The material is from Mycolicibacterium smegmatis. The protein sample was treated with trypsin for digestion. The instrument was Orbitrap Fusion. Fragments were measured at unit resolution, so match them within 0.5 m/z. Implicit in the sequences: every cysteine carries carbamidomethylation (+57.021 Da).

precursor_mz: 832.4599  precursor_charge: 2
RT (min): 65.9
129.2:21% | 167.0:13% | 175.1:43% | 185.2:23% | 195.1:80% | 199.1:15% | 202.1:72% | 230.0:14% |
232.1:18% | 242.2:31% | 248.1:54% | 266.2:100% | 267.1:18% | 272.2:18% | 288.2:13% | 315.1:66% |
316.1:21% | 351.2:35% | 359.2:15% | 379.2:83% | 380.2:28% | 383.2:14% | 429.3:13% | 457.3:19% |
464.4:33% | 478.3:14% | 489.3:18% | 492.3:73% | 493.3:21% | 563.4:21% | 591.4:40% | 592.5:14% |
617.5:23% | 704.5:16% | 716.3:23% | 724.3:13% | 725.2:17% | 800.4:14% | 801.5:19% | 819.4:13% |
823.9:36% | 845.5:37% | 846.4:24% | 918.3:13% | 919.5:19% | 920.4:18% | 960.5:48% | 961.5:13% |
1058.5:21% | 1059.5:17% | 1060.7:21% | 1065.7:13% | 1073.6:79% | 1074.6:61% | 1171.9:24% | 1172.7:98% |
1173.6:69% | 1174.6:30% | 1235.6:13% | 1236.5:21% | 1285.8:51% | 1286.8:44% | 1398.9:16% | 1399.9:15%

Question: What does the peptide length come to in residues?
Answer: Number of residues: 16.

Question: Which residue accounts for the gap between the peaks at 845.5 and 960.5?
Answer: For a gap of 115.0, the match is aspartate (D), with residue mass 115.0.

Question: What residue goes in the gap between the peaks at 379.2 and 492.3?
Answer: Spacing 113.1 -> leucine or isoleucine (L/I), residue mass 113.1.

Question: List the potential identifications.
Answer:
* HGALLVLDEVQTGVGR | firm

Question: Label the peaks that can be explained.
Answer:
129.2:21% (?) | 167.0:13% (a2) | 175.1:43% (y1) | 185.2:23% (?) | 195.1:80% (b2) | 199.1:15% (?) | 202.1:72% (?) | 230.0:14% (?) |
232.1:18% (y2) | 242.2:31% (?) | 248.1:54% (b3-H2O) | 266.2:100% (b3) | 267.1:18% (?) | 272.2:18% (?) | 288.2:13% (?) | 315.1:66% (?) |
316.1:21% (?) | 351.2:35% (a4) | 359.2:15% (?) | 379.2:83% (b4) | 380.2:28% (b4 iso1) | 383.2:14% (?) | 429.3:13% (?) | 457.3:19% (?) |
464.4:33% (a5) | 478.3:14% (?) | 489.3:18% (y5) | 492.3:73% (b5) | 493.3:21% (b5 iso1) | 563.4:21% (a6) | 591.4:40% (b6) | 592.5:14% (b6 iso1) |
617.5:23% (y6) | 704.5:16% (b7) | 716.3:23% (y7) | 724.3:13% (?) | 725.2:17% (?) | 800.4:14% (?) | 801.5:19% (b8-H2O) | 819.4:13% (b8) |
823.9:36% (prec-H2O^2) | 845.5:37% (y8) | 846.4:24% (y8 iso1) | 918.3:13% (?) | 919.5:19% (?) | 920.4:18% (?) | 960.5:48% (y9) | 961.5:13% (y9 iso1) |
1058.5:21% (?) | 1059.5:17% (?) | 1060.7:21% (?) | 1065.7:13% (?) | 1073.6:79% (y10) | 1074.6:61% (y10 iso1) | 1171.9:24% (?) | 1172.7:98% (y11) |
1173.6:69% (y11 iso1) | 1174.6:30% (?) | 1235.6:13% (?) | 1236.5:21% (?) | 1285.8:51% (y12) | 1286.8:44% (y12 iso1) | 1398.9:16% (y13) | 1399.9:15% (y13 iso1)

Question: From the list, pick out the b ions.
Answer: b2, b3, b4, b5, b6, b7 and b8.